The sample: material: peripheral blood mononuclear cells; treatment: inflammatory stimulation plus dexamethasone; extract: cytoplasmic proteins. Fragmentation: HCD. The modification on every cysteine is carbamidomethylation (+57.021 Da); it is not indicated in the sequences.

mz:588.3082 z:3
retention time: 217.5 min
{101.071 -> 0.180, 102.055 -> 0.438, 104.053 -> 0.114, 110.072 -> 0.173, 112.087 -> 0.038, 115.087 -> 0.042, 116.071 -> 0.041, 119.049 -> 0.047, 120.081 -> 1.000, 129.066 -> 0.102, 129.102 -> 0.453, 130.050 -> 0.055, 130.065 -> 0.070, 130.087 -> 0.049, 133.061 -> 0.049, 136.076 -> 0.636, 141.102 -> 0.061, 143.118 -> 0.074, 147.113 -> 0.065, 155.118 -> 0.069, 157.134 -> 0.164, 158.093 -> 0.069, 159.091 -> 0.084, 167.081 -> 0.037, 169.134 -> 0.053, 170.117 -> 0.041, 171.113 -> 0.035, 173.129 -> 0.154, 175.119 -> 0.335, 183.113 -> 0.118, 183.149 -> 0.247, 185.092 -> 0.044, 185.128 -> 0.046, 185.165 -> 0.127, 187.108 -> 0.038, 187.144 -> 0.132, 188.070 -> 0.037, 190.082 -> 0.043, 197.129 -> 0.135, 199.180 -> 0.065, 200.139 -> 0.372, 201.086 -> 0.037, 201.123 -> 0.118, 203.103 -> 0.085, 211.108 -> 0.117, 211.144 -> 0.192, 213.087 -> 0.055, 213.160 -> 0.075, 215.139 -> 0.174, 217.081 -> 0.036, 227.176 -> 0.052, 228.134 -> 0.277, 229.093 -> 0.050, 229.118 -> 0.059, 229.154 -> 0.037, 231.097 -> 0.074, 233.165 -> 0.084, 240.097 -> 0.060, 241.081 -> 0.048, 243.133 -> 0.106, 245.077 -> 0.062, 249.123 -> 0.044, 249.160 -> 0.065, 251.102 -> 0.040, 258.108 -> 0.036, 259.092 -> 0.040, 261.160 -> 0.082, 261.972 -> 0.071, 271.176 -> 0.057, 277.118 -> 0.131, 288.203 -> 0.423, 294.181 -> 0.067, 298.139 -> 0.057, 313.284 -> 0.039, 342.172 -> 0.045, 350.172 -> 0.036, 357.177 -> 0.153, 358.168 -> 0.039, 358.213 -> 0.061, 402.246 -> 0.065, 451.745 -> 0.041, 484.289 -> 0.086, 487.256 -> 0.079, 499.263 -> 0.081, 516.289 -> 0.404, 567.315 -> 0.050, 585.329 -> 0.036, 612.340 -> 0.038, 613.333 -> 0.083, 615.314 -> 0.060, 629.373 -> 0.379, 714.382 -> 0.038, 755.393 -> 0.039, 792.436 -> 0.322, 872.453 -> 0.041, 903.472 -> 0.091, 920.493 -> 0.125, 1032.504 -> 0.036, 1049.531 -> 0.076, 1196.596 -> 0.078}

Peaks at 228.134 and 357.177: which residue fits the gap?
The step is 129.043; glutamate (E) has residue mass 129.043 and matches it.

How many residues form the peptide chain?
A total of 14 residues.

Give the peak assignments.
175.119 -> y1; 288.203 -> y2; 402.246 -> y3; 516.289 -> y4; 629.373 -> y5; 792.436 -> y6; 920.493 -> y7; 1049.531 -> y8; 1196.596 -> y9; 228.134 -> b2; 357.177 -> b3; 567.315 -> b5; 714.382 -> b6; 158.093 -> y1-NH3; 271.176 -> y2-NH3; 499.263 -> y4-NH3; 612.340 -> y5-NH3; 903.472 -> y7-NH3; 1032.504 -> y8-NH3; 211.108 -> b2-NH3; 200.139 -> a2; 183.149 -> int PL-CO; 211.144 -> int PL; 215.139 -> int LE-CO; 229.093 -> int NN; 233.165 -> int LF-CO; 240.097 -> int EQ-H2O; 243.133 -> int LE; 249.123 -> int FE-CO; 258.108 -> int EQ; 261.160 -> int LF; 277.118 -> int FE; 358.213 -> int PLF; 487.256 -> int EPLF; 615.314 -> int PLFEQ; 101.071 -> immonium Q; 102.055 -> immonium E; 112.087 -> immonium R-NH3; 120.081 -> immonium F; 136.076 -> immonium Y

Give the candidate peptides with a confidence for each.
{"NLEPLFEQYINNLR": "99%"}